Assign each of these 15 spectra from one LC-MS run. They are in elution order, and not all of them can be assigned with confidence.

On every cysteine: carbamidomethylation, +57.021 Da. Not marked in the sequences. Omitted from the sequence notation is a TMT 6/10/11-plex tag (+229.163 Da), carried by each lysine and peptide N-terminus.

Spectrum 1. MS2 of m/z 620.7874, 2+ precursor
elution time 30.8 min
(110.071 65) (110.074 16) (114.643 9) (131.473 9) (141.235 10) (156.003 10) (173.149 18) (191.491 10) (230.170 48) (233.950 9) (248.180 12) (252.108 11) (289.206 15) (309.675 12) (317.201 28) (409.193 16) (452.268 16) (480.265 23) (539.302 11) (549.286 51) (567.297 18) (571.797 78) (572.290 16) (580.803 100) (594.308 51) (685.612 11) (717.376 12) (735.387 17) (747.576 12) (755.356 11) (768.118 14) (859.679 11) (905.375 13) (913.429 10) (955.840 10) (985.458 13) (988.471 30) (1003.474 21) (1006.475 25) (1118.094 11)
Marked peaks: 110.071 -> immonium H, 230.170 -> tag ion, 252.108 -> int. HN, 289.206 -> a1, 317.201 -> b1, 409.193 -> y3-NH3, 452.268 -> a2, 480.265 -> b2, 549.286 -> b3-H3PO4, 571.797 -> precursor-H3PO4^2+, 594.308 -> y5, 717.376 -> b5-H3PO4
Candidate: SYS[Phospho]PAHNR
Probability correct: 99%
Mods: phosphorylation on S3 | Intensity explained: 47% | Neutral mass: 1239.560 Da | Residues the ladder does not order: P4-R8

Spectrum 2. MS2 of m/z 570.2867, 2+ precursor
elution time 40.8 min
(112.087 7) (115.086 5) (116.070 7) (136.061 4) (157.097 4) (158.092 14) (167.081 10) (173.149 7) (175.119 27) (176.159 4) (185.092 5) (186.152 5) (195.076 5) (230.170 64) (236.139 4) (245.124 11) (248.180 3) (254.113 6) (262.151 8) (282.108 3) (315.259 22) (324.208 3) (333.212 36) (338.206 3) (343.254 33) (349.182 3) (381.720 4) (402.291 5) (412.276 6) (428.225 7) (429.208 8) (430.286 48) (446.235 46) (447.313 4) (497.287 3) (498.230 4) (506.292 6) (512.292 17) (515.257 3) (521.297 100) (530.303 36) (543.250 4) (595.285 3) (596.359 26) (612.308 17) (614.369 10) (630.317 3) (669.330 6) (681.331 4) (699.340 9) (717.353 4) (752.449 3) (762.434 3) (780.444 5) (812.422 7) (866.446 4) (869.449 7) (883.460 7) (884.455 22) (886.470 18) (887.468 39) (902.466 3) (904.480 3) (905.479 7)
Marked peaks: 112.087 -> immonium R-NH3, 157.097 -> int. SP-CO, 158.092 -> y1-NH3, 167.081 -> int. SP-H2O, 175.119 -> y1, 185.092 -> int. SP, 230.170 -> tag ion, 245.124 -> y2-NH3, 262.151 -> y2, 315.259 -> a1, 343.254 -> b1, 349.182 -> y3, 402.291 -> a2, 412.276 -> b2-H2O, 428.225 -> y4-H2O, 429.208 -> y4-NH3, 430.286 -> b2, 446.235 -> y4, 515.257 -> y5-H3PO4, 521.297 -> precursor-H3PO4^2+, 596.359 -> b4-H3PO4, 612.308 -> y6-H3PO4, 699.340 -> y7-H3PO4, 780.444 -> b6-H3PO4
Candidate: LSPS[Phospho]PSSR
Probability correct: 98%
Mods: phosphorylation on S4 | Intensity explained: 60% | Neutral mass: 1138.559 Da | Residues the ladder does not order: P3-S4

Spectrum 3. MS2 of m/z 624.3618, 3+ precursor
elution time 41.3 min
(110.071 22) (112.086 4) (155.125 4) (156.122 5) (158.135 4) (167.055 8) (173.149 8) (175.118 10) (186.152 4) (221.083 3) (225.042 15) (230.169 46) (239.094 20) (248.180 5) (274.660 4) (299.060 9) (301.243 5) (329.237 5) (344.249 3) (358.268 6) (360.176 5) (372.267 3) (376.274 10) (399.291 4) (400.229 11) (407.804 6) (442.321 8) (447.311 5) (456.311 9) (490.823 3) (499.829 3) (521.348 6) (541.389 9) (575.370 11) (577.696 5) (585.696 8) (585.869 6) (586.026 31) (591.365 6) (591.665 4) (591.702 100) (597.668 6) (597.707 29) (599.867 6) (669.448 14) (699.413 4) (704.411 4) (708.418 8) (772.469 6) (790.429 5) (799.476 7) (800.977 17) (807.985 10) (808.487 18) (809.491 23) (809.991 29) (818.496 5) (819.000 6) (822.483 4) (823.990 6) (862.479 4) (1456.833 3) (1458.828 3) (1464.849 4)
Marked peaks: 112.086 -> immonium R-NH3, 230.169 -> tag ion, 372.267 -> b2^2+, 376.274 -> y1, 447.311 -> y2, 456.311 -> b4-H3PO4^2+, 499.829 -> b5-H3PO4^2+, 575.370 -> y4, 591.702 -> precursor-H3PO4^3+, 599.867 -> b7-H3PO4^2+, 699.413 -> b10-H3PO4^2+, 704.411 -> y5, 862.479 -> y7
Candidate: RKVS[Phospho]SAEGAAK
Probability correct: 99%
Mods: phosphorylation on S4 | Intensity explained: 32% | Neutral mass: 1870.064 Da | Residues the ladder does not order: R1-K2, V3-S4, S5-A6, G8-A9

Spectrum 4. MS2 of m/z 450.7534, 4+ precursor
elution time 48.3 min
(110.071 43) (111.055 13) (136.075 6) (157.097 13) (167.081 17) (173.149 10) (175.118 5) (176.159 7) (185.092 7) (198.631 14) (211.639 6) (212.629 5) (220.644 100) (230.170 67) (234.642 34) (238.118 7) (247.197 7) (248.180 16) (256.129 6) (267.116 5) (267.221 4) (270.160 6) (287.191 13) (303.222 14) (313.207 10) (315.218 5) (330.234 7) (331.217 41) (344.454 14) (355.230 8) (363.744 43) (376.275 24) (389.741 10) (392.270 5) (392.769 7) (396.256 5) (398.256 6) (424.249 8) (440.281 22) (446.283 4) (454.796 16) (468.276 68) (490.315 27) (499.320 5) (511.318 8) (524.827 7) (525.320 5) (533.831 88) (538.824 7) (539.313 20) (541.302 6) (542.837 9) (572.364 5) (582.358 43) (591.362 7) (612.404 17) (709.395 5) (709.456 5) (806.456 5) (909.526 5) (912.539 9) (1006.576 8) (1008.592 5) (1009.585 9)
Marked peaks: 110.071 -> immonium H, 157.097 -> int. PS-CO, 167.081 -> int. PS-H2O, 185.092 -> int. PS, 230.170 -> tag ion, 234.642 -> b2^2+, 238.118 -> int. APS-H2O, 256.129 -> int. APS, 270.160 -> b3^2+, 303.222 -> a1, 315.218 -> y3^2+, 331.217 -> b1, 355.230 -> y4-NH3^2+, 363.744 -> y4^2+, 376.275 -> y1, 398.256 -> y5-H3PO4^2+, 440.281 -> a2, 454.796 -> y6-H3PO4^2+, 468.276 -> b2, 490.315 -> y7-H3PO4^2+, 511.318 -> a3, 533.831 -> y8-H3PO4^2+, 539.313 -> b3, 582.358 -> y9-H3PO4^2+, 612.404 -> y3-NH3, 709.456 -> y4-NH3
Candidate: THAPSALS[Phospho]PPRK
Probability correct: 99%
Mods: phosphorylation on S8 | Intensity explained: 64% | Neutral mass: 1798.984 Da | Residues the ladder does not order: P4-S8, P10-R11

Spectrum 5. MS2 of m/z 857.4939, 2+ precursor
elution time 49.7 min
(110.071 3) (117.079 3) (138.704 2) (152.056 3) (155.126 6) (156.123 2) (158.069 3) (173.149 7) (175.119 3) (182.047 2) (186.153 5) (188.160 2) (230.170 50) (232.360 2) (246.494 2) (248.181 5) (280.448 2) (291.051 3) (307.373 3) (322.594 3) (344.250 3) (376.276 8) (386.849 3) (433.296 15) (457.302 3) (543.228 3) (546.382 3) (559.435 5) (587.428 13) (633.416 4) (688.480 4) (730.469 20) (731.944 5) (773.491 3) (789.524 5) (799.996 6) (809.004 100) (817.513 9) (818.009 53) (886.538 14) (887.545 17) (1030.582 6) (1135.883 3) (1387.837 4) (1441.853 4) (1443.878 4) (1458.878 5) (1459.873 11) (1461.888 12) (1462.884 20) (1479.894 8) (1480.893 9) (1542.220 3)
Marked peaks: 230.170 -> tag ion, 376.276 -> y1, 433.296 -> y2, 546.382 -> y3, 559.435 -> a1, 587.428 -> b1, 633.416 -> y4, 688.480 -> b2, 730.469 -> y5, 789.524 -> a3, 817.513 -> b3, 886.538 -> b4-H3PO4
Candidate: KTES[Phospho]PSLGK
Probability correct: 98%
Mods: phosphorylation on S4 | Intensity explained: 30% | Neutral mass: 1712.973 Da | Residues the ladder does not order: none

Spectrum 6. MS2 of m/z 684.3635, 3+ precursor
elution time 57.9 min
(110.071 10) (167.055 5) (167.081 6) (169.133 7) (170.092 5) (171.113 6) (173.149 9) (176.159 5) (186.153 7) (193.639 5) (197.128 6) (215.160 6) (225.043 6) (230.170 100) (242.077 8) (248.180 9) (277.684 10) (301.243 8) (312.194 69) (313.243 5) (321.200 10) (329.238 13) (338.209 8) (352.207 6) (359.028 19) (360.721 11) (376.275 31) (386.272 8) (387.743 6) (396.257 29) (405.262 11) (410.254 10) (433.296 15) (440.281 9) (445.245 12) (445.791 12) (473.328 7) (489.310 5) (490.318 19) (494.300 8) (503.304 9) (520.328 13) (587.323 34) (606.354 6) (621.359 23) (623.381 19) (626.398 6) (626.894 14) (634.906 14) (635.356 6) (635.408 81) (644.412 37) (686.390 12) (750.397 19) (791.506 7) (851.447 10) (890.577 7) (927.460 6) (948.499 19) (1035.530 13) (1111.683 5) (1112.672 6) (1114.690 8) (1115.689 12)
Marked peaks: 193.639 -> b1^2+, 230.170 -> tag ion, 277.684 -> b3^2+, 312.194 -> b4-H3PO4^2+, 360.721 -> b5-H3PO4^2+, 376.275 -> y1, 386.272 -> b1, 410.254 -> b6-H3PO4^2+, 440.281 -> b2-NH3, 490.318 -> y2, 503.304 -> b8-H3PO4^2+, 621.359 -> y3, 623.381 -> b4-H3PO4, 750.397 -> y4, 851.447 -> y5, 948.499 -> y6, 1035.530 -> y7
Candidate: RAPS[Phospho]PVVSPTEMNK
Probability correct: 99%
Mods: phosphorylation on S4 | Intensity explained: 41% | Neutral mass: 2050.069 Da | Residues the ladder does not order: A2-P3, S4-V7

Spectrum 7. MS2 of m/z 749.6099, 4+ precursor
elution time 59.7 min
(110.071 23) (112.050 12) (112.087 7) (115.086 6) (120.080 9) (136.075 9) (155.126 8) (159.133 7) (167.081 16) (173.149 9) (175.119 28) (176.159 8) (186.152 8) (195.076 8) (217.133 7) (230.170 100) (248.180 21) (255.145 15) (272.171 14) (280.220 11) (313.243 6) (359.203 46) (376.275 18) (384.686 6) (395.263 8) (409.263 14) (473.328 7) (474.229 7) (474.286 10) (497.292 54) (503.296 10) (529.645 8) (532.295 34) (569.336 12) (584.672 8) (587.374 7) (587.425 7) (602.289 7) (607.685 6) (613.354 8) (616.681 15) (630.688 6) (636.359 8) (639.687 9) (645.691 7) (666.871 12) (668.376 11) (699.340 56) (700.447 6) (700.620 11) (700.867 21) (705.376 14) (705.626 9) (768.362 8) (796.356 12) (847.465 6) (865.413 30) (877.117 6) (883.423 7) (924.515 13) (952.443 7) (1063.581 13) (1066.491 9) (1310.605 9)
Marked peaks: 112.087 -> immonium R-NH3, 120.080 -> immonium F, 175.119 -> y1, 230.170 -> tag ion, 255.145 -> y2-NH3, 272.171 -> y2, 359.203 -> y3, 384.686 -> y7-H3PO4^2+, 409.263 -> b3^2+, 474.229 -> y4, 474.286 -> b6^3+, 532.295 -> b5^2+, 587.425 -> b1, 602.289 -> y5, 699.340 -> y6, 768.362 -> y7-H3PO4, 865.413 -> y8-H3PO4, 924.515 -> b10-H3PO4^2+, 952.443 -> y9-H3PO4, 1063.581 -> b5, 1066.491 -> y10-H3PO4, 1310.605 -> y12-H3PO4
Candidate: KTEMDKS[Phospho]PFNSPS[Phospho]PQDSPR
Probability correct: 85%
Could also be: KTEMDKS[Phospho]PFNS[Phospho]PSPQDSPR, probability 10%
Mods: phosphorylation on S7 and phosphorylation on S13 | Intensity explained: 49% | Neutral mass: 2994.410 Da | Residues the ladder does not order: T2-E3, M4-D5, S7-S13

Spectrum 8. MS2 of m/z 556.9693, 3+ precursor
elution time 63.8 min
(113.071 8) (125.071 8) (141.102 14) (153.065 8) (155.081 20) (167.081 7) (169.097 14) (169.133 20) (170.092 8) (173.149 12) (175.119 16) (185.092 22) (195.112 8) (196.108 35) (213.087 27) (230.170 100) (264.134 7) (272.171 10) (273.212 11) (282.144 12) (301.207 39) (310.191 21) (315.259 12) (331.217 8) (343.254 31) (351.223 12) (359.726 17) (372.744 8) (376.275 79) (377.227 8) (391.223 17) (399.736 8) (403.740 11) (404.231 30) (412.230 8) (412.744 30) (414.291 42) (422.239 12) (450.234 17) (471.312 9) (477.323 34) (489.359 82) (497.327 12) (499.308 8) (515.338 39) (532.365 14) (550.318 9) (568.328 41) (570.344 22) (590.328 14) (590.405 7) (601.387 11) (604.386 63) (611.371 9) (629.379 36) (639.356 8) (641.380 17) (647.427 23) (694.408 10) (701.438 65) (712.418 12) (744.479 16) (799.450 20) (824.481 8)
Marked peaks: 230.170 -> tag ion, 315.259 -> a1, 343.254 -> b1, 351.223 -> y4^2+, 376.275 -> y1, 414.291 -> b2, 489.359 -> y2, 497.327 -> b3-H2O, 515.338 -> b3, 601.387 -> a4, 604.386 -> y3, 611.371 -> b4-H2O, 629.379 -> b4, 701.438 -> y4, 712.418 -> b5-H3PO4, 799.450 -> b6-H3PO4
Candidate: LATNT[Phospho]SAPDLK
Probability correct: 60%
Could also be: LATNTS[Phospho]APDLK, probability 40%
Neutral mass: 1667.886 Da

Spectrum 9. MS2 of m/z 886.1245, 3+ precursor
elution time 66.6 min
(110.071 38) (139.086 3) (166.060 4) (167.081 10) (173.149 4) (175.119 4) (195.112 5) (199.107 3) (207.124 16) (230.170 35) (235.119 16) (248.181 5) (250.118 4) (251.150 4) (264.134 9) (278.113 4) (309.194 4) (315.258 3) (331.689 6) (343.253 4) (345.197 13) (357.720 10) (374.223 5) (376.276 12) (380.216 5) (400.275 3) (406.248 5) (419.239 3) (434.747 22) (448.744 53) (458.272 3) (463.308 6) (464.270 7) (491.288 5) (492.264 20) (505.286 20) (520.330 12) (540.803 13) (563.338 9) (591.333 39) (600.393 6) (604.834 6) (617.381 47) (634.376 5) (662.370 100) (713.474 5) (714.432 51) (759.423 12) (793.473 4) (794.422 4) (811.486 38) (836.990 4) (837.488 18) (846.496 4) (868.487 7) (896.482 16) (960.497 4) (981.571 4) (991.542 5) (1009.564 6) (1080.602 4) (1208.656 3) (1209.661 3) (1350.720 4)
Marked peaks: 110.071 -> immonium H, 195.112 -> int. PP, 199.107 -> int. PT, 207.124 -> int. PH-CO, 230.170 -> tag ion, 235.119 -> int. PH, 251.150 -> int. HL, 309.194 -> y4^2+, 345.197 -> b1, 357.720 -> y5^2+, 376.276 -> y1, 406.248 -> y6^2+, 419.239 -> int. APHL, 448.744 -> b6^2+, 463.308 -> y2, 464.270 -> a2, 492.264 -> b2, 505.286 -> b7^2+, 520.330 -> y3, 540.803 -> b8^2+, 563.338 -> a3, 591.333 -> b3, 604.834 -> b9^2+, 617.381 -> y4, 634.376 -> a4, 662.370 -> b4, 714.432 -> y5, 759.423 -> b5, 793.473 -> y6-H2O, 811.486 -> y6, 868.487 -> a6, 896.482 -> b6, 981.571 -> a7, 1009.564 -> b7, 1080.602 -> b8, 1208.656 -> b9, 1209.661 -> b9 M+1, 1350.720 -> y12-H3PO4
Candidate: DFVAPHLAQPTGSQS[Phospho]PPPGSK
Probability correct: 90%
Could also be: DFVAPHLAQPTGS[Phospho]QSPPPGSK, probability 5%
Mods: phosphorylation on S15 | Intensity explained: 81% | Neutral mass: 2655.352 Da | Residues the ladder does not order: P10-S15

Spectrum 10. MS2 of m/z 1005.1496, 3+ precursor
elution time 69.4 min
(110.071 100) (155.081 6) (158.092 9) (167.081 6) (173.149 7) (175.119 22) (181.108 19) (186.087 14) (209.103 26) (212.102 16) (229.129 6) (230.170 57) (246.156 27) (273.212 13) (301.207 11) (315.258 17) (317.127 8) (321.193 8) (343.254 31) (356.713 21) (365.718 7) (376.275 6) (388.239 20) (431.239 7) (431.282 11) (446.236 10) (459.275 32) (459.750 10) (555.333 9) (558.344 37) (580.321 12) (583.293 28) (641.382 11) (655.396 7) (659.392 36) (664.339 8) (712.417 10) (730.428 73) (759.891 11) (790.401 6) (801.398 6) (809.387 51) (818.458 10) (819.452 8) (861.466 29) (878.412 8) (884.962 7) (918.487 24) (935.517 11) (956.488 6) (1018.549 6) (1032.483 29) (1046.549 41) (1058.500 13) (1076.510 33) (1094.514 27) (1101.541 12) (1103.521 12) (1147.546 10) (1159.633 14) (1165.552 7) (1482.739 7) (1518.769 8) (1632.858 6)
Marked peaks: 110.071 -> immonium H, 158.092 -> y1-NH3, 175.119 -> y1, 181.108 -> int. HA-CO, 186.087 -> int. GQ, 209.103 -> int. HA, 229.129 -> y2-NH3, 230.170 -> tag ion, 246.156 -> y2, 273.212 -> a1, 301.207 -> b1, 317.127 -> int. MGQ, 388.239 -> b2, 431.282 -> a3, 446.236 -> y4, 459.275 -> b3, 558.344 -> b4, 583.293 -> y5, 641.382 -> b5-H2O, 659.392 -> b5, 712.417 -> b6-H2O, 730.428 -> b6, 809.387 -> y7, 861.466 -> b7, 878.412 -> y8-H3PO4, 884.962 -> b16^2+, 918.487 -> b8, 1018.549 -> a9, 1046.549 -> b9, 1076.510 -> y10-H3PO4, 1094.514 -> b20-NH3^2+, 1147.546 -> y11-H3PO4, 1159.633 -> b10, 1518.769 -> b14
Candidate: ASAVTAMGQLSSQGLHAPTS[Phospho]PEHAEAR
Probability correct: 95%
Mods: phosphorylation on S20 | Intensity explained: 72% | Neutral mass: 3012.427 Da | Residues the ladder does not order: S11-G14, L15-H16, A17-S20, P21-E22, A24-E25

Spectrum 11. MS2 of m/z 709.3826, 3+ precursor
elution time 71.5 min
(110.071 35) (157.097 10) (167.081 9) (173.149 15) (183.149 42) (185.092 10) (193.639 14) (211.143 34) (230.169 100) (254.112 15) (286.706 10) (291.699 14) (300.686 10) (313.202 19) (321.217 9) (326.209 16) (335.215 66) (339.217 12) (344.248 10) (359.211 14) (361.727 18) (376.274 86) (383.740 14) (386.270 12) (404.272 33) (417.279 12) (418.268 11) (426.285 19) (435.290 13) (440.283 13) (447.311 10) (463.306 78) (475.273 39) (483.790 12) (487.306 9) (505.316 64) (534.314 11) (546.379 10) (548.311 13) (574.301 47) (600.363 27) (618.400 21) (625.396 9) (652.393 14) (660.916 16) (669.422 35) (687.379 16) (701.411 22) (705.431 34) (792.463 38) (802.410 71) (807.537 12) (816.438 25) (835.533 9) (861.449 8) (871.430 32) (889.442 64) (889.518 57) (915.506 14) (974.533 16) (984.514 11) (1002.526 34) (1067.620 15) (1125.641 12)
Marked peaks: 193.639 -> b1^2+, 230.169 -> tag ion, 291.699 -> b3-H3PO4^2+, 335.215 -> b4-H3PO4^2+, 376.274 -> y1, 383.740 -> b5-H3PO4^2+, 386.270 -> b1, 440.283 -> b6-H3PO4^2+, 487.306 -> y2-H2O, 505.316 -> y2, 618.400 -> y3, 669.422 -> b4-H3PO4, 705.431 -> y4, 792.463 -> y5, 802.410 -> b12-H2O^2+, 889.518 -> y6
Candidate: RIT[Phospho]SPLMEPSSIEK
Probability correct: 65%
Could also be: RITS[Phospho]PLMEPSSIEK, probability 35%
Neutral mass: 2125.126 Da

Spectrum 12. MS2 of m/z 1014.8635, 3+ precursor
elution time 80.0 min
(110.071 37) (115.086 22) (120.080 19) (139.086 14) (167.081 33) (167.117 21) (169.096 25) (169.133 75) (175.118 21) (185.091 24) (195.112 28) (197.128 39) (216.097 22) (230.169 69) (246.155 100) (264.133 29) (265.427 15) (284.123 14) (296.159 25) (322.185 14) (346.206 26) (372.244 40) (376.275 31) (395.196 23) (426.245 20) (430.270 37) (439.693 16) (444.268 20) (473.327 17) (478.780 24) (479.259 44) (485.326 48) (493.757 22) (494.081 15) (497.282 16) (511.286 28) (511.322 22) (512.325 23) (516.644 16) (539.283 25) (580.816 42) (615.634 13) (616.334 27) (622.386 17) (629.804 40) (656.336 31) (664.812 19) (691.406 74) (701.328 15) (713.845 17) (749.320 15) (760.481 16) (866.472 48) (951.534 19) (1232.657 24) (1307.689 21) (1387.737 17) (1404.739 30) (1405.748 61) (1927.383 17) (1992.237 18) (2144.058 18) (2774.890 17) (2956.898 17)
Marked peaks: 110.071 -> immonium H, 175.118 -> y1, 230.169 -> tag ion, 246.155 -> y2, 284.123 -> int. PDA, 296.159 -> int. PTP, 322.185 -> int. ALH, 346.206 -> b5-H3PO4^2+, 372.244 -> b2, 395.196 -> b5^2+, 444.268 -> b7-H3PO4^2+, 485.326 -> b3, 539.283 -> int. PPSSGL, 580.816 -> b10-H3PO4^2+, 616.334 -> b11-H3PO4^2+, 622.386 -> b4, 629.804 -> b10^2+, 656.336 -> y6, 691.406 -> b5-H3PO4, 713.845 -> b12^2+, 866.472 -> y8, 1307.689 -> y13, 1404.739 -> y14
Candidate: AALHS[Phospho]PVSEGAPVIPPSSGLPLPTPDAR
Probability correct: 99%
Mods: phosphorylation on S5 | Intensity explained: 45% | Neutral mass: 3041.569 Da | Residues the ladder does not order: A1-A2, P6-G10, A11-P12, V13-I14, P16-L20, P21-L22, P23-D26

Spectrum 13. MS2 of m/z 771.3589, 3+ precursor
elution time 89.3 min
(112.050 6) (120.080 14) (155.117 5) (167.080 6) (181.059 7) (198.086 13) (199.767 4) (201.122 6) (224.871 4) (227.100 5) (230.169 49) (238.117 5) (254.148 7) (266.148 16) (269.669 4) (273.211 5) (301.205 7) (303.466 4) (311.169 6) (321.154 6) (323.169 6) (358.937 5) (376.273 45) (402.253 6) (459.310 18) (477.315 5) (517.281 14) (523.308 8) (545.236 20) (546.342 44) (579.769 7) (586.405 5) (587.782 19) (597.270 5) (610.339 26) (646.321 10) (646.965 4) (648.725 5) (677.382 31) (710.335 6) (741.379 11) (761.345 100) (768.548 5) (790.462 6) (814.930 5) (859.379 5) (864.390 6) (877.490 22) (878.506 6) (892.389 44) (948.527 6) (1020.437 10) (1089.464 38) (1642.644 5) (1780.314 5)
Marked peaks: 201.122 -> int. SL, 230.169 -> tag ion, 273.211 -> a1, 301.205 -> b1, 376.273 -> y1, 402.253 -> b2, 459.310 -> y2-CH4SO, 517.281 -> b3, 523.308 -> y2, 546.342 -> y3-CH4SO, 610.339 -> y3, 646.321 -> b4, 677.382 -> y4-CH4SO, 741.379 -> y4, 761.345 -> b5, 790.462 -> y5-CH4SO, 864.390 -> a6, 877.490 -> y6-CH4SO, 892.389 -> b6, 948.527 -> y7-CH4SO, 1020.437 -> b7, 1089.464 -> b8-H3PO4
Candidate: ATDEDMQS[Phospho]LASLMSM[Oxidation]K
Probability correct: 95%
Mods: phosphorylation on S8 and oxidation on M15 | Intensity explained: 69% | Neutral mass: 2311.055 Da | Residues the ladder does not order: S8-L12

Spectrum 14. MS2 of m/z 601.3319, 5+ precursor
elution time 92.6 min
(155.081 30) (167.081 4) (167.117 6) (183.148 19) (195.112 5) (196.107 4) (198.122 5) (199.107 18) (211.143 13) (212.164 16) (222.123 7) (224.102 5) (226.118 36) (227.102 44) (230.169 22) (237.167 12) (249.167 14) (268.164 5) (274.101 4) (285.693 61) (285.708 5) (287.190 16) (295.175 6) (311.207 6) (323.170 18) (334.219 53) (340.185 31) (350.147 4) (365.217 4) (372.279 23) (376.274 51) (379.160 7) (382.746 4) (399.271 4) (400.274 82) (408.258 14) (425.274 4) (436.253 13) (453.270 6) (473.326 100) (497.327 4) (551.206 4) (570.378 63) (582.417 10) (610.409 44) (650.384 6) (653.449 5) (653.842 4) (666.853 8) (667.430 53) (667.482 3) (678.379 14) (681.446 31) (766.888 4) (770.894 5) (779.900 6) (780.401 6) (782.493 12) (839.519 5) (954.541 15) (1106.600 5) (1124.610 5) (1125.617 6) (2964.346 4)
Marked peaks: 155.081 -> int. PG, 167.117 -> int. PP-CO, 183.148 -> int. IP-CO, 195.112 -> int. PP, 199.107 -> int. PE-CO, 211.143 -> int. IP, 226.118 -> int. PGA, 227.102 -> int. PE, 230.169 -> tag ion, 237.167 -> y2^2+, 268.164 -> int. LPG, 274.101 -> int. TGD, 285.693 -> y3^2+, 287.190 -> b1, 323.170 -> int. PGAP, 334.219 -> y4^2+, 340.185 -> int. PEL, 372.279 -> a2, 376.274 -> y1, 400.274 -> b2, 436.253 -> int. PGAPL, 453.270 -> int. PELL, 473.326 -> y2, 497.327 -> b3, 570.378 -> y3, 582.417 -> a4, 610.409 -> b4, 653.449 -> a5, 667.430 -> y4, 681.446 -> b5, 782.493 -> b6, 839.519 -> b7, 954.541 -> b8, 1124.610 -> b10-H3PO4, 1125.617 -> b10-H3PO4 M+1
Candidate: GIPLATGDTS[Phospho]PEPELLPGAPLPPPK
Probability correct: 75%
Could also be: GIPLATGDT[Phospho]SPEPELLPGAPLPPPK, probability 20%
Neutral mass: 3001.623 Da

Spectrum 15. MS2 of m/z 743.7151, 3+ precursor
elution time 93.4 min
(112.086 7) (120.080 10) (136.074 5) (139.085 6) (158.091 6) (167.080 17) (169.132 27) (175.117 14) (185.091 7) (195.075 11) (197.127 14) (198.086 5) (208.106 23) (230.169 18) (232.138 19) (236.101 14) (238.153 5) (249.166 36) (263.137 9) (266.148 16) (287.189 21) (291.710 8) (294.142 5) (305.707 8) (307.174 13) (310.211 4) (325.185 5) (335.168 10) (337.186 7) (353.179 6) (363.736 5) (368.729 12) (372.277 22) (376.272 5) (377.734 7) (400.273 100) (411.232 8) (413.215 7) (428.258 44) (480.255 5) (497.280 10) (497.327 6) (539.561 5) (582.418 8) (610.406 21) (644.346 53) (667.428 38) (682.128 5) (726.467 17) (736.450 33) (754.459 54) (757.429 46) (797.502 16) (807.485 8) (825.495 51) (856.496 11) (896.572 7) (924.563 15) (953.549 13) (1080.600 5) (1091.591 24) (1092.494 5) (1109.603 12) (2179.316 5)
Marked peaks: 112.086 -> immonium R-NH3, 120.080 -> immonium F, 158.091 -> y1-NH3, 169.132 -> int. PV-CO, 175.117 -> y1, 197.127 -> int. PV, 230.169 -> tag ion, 232.138 -> y2, 287.189 -> b1, 310.211 -> int. PVL, 372.277 -> a2, 400.273 -> b2, 411.232 -> y4-NH3, 428.258 -> y4, 497.280 -> y5-H3PO4, 497.327 -> b3, 610.406 -> b4, 644.346 -> y6-H3PO4, 667.428 -> b5, 726.467 -> a6, 736.450 -> b6-H2O, 754.459 -> b6, 757.429 -> y7-H3PO4, 797.502 -> a7, 807.485 -> b7-H2O, 825.495 -> b7, 856.496 -> y8-H3PO4, 896.572 -> a8, 924.563 -> b8, 953.549 -> y9-H3PO4
Candidate: GLPLGSAVSS[Phospho]PVLFS[Phospho]PVGR
Probability correct: 80%
Could also be: GLPLGSAVS[Phospho]SPVLFS[Phospho]PVGR, probability 15%
Neutral mass: 2228.123 Da

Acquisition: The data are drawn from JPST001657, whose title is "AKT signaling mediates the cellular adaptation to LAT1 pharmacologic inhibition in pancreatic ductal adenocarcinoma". In terms of species, the sample is from Homo sapiens. Proteolysis was carried out with trypsin. The instrument in this experiment was Q Exactive.